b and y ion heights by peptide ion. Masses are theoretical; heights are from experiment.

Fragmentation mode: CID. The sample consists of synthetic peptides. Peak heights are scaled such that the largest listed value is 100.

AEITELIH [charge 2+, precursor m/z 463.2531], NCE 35
[
156.077, 4% y1+
201.087, 50% b2+
269.161, 6% y2+
314.171, 19% b3+
363.213, 23% y6++
382.245, 9% y3+
415.219, 9% b4+
427.735, 2% y7++
511.287, 17% y4+
544.261, 4% b5+
612.335, 70% y5+
657.345, 3% b6+
725.419, 100% y6+
770.429, 3% b7+
]

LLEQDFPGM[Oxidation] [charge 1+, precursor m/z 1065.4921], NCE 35
[
320.127, 19% y3+
356.218, 2% b3+
467.196, 19% y4+
484.277, 4% b4+
582.223, 5% y5+
599.304, 6% b5+
710.281, 9% y6+
746.372, 100% b6+
839.324, 9% y7+
843.425, 4% b7+
900.446, 23% b8+
]

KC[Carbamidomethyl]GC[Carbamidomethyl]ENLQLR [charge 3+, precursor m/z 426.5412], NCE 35
[
175.119, 18% y1+
208.634, 3% y3++
253.596, 2% b4++
265.176, 10% y4++
288.203, 72% y2+
289.133, 14% b2+
318.117, 18% b5++
322.198, 9% y5++
346.154, 3% b3+
375.139, 42% b6++
386.719, 3% y6++
416.262, 100% y3+
431.681, 9% b7++
466.735, 2% y7++
495.710, 17% b8++
506.185, 9% b4+
529.346, 36% y4+
552.252, 6% b9++
575.261, 4% y9++
635.228, 9% b5+
643.389, 12% y5+
749.271, 12% b6+
862.355, 6% b7+
]

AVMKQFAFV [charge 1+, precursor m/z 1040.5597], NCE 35
[
430.248, 3% b4+
483.260, 2% y4+
558.307, 13% b5+
611.319, 3% y5+
705.375, 19% b6+
739.414, 8% y6+
776.412, 39% b7+
870.454, 9% y7+
923.481, 100% b8+
]

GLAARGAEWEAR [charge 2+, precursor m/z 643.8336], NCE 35
[
242.150, 3% b3+
246.156, 46% y2+
313.187, 2% b4+
375.199, 5% y3+
469.288, 11% b5+
487.744, 5% y8++
521.259, 2% b10++
523.262, 3% y9++
526.310, 2% b6+
556.778, 2% b11++
558.781, 3% y10++
561.278, 36% y4+
597.347, 4% b7+
615.323, 3% y11++
690.321, 5% y5+
726.389, 41% b8+
761.358, 4% y6+
818.379, 31% y7+
912.469, 9% b9+
1041.511, 100% b10+
1045.517, 1% y9+
1112.548, 14% b11+
]

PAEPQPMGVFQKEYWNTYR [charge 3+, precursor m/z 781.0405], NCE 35
[
298.140, 7% b3+
523.251, 2% b5+
553.273, 2% y4+
580.280, 2% y8++
644.309, 1% y9++
717.844, 5% y10++
720.353, 2% b13++
739.352, 6% y5+
751.344, 3% b7+
767.378, 4% y11++
795.889, 4% y12++
902.416, 4% y6+
907.434, 3% b9+
909.935, 29% y14++
951.946, 1% b16++
973.965, 2% y15++
1022.491, 100% y16++
1031.458, 4% y7+
1087.012, 12% y17++
1122.531, 7% y18++
1159.553, 2% y8+
]

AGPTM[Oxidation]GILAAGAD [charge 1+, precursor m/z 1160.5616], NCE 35
[
474.202, 3% b5+
630.346, 3% y7+
644.307, 15% b7+
687.367, 6% y8+
757.391, 28% b8+
828.428, 67% b9+
834.403, 4% y9+
899.466, 100% b10+
935.450, 2% y10+
956.487, 31% b11+
1027.524, 99% b12+
1032.503, 27% y11+
1089.525, 3% y12+
]

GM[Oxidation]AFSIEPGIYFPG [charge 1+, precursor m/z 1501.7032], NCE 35
[
750.382, 43% y7+
752.328, 2% b7+
879.425, 10% y8+
906.403, 2% b9+
992.509, 2% y9+
1019.487, 24% b10+
1079.541, 1% y10+
1182.550, 37% b11+
1226.609, 1% y11+
1329.618, 100% b12+
1426.671, 1% b13+
]

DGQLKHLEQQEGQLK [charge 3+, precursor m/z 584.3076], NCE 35
[
173.056, 3% b2+
260.197, 10% y2+
301.114, 23% b3+
340.180, 8% b6++
351.693, 3% y6++
388.255, 5% y3+
396.722, 12% b7++
414.198, 12% b4+
415.722, 10% y7++
445.277, 50% y4+
461.243, 45% b8++
480.243, 8% y8++
525.272, 30% b9++
536.785, 20% y9++
542.293, 10% b5+
574.320, 55% y5+
605.315, 53% y10++
653.823, 23% b11++
669.362, 68% y11++
679.352, 10% b6+
682.334, 8% b12++
702.378, 45% y6+
725.904, 100% y12++
746.363, 28% b13++
789.934, 10% y13++
792.436, 15% b7+
802.905, 30% b14++
818.444, 5% y14++
830.437, 43% y7+
921.479, 15% b8+
959.479, 23% y8+
1049.537, 3% b9+
1072.563, 8% y9+
]

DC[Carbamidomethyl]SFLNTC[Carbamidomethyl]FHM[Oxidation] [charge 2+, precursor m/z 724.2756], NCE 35
[
276.065, 14% b2+
303.112, 8% y2+
356.133, 1% y5++
363.097, 10% b3+
413.155, 1% y6++
450.181, 15% y3+
469.697, 1% y7++
510.165, 10% b4+
543.231, 5% y8++
586.747, 5% y9++
610.211, 41% y4+
623.249, 46% b5+
641.753, 6% b10++
666.762, 14% y10++
711.259, 41% y5+
737.292, 8% b6+
825.302, 100% y6+
838.340, 14% b7+
938.386, 72% y7+
998.371, 4% b8+
1085.454, 26% y8+
1145.439, 4% b9+
1172.486, 38% y9+
1282.498, 5% b10+
]

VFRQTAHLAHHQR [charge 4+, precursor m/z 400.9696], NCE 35
[
175.119, 7% y1+
216.782, 1% y5+++
220.622, 83% y3++
247.144, 2% b2+
266.156, 3% b4++
289.151, 15% y4++
300.163, 26% y7+++
303.178, 39% y2+
316.679, 4% b5++
323.842, 2% y8+++
324.670, 9% y5++
352.198, 4% b6++
357.525, 5% y9+++
381.212, 28% y6++
387.881, 17% b10+++
420.727, 9% b7++
433.567, 3% b11+++
440.236, 25% y3+
449.741, 75% y7++
452.245, 34% y11+++
476.253, 5% b12+++
477.269, 10% b8++
485.260, 10% y8++
501.268, 100% y12+++
512.788, 15% b9++
531.304, 4% b4+
535.784, 2% y9++
577.295, 6% y4+
581.317, 42% b10++
599.813, 1% y10++
632.352, 3% b5+
648.332, 10% y5+
649.847, 5% b11++
703.389, 12% b6+
761.417, 3% y6+
840.448, 1% b7+
1024.569, 6% b9+
]

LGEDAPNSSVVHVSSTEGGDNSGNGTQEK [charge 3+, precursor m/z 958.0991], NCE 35
[
404.214, 2% y3+
415.182, 3% b4+
467.715, 2% y9++
486.219, 5% b5+
505.262, 2% y4+
562.283, 3% y5+
603.791, 1% b12++
646.771, 2% y13++
653.325, 2% b13++
676.326, 3% y6+
697.315, 4% b7+
733.348, 5% y7+
740.357, 2% b15++
740.811, 2% y15++
784.347, 4% b8+
790.881, 5% b16++
820.380, 7% y8+
833.861, 2% y17++
855.402, 7% b17++
871.379, 1% b9+
883.913, 7% b18++
902.391, 11% y18++
912.424, 3% b19++
934.422, 10% y9+
970.448, 4% b10+
1001.459, 3% y20++
1026.959, 1% b21++
1044.975, 5% y21++
1049.449, 4% y10+
1069.516, 2% b11+
1070.475, 3% b22++
1088.491, 4% y22++
1098.986, 1% b23++
1106.471, 6% y11+
1145.513, 4% y23++
1156.007, 3% b24++
1163.492, 15% y12+
1194.039, 100% y24++
1206.575, 2% b12+
1229.557, 20% y25++
1235.042, 1% b26++
1287.071, 14% y26++
1292.535, 4% y13+
1299.071, 2% b27++
1305.643, 2% b13+
1351.592, 2% y27++
1363.592, 3% b28++
1380.103, 3% y28++
1392.675, 2% b14+
1393.583, 3% y14+
1480.615, 3% y15+
1567.647, 4% y16+
1666.715, 1% y17+
]

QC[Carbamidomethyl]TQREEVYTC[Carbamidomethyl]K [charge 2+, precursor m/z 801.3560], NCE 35
[
289.096, 14% b2+
307.143, 61% y2+
390.144, 4% b3+
408.191, 71% y3+
466.698, 4% b7++
516.232, 5% b8++
518.203, 1% b4+
542.758, 2% y8++
571.254, 98% y4+
597.764, 5% b9++
648.288, 4% b10++
657.311, 7% y10++
670.323, 57% y5+
674.304, 6% b5+
728.303, 25% b11++
737.327, 14% y11++
928.408, 5% y7+
932.389, 65% b7+
1031.458, 100% b8+
1084.509, 2% y8+
1194.521, 100% b9+
1212.568, 4% y9+
1295.568, 53% b10+
1313.615, 11% y10+
1455.599, 15% b11+
1473.646, 9% y11+
]

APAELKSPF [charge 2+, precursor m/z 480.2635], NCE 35
[
169.097, 10% b2+
240.134, 6% b3+
263.139, 25% y2+
350.171, 14% y3+
369.177, 12% b4+
396.219, 5% y7++
397.724, 13% b8++
444.745, 100% y8++
591.350, 24% y5+
610.356, 11% b6+
697.388, 11% b7+
720.393, 13% y6+
791.430, 31% y7+
]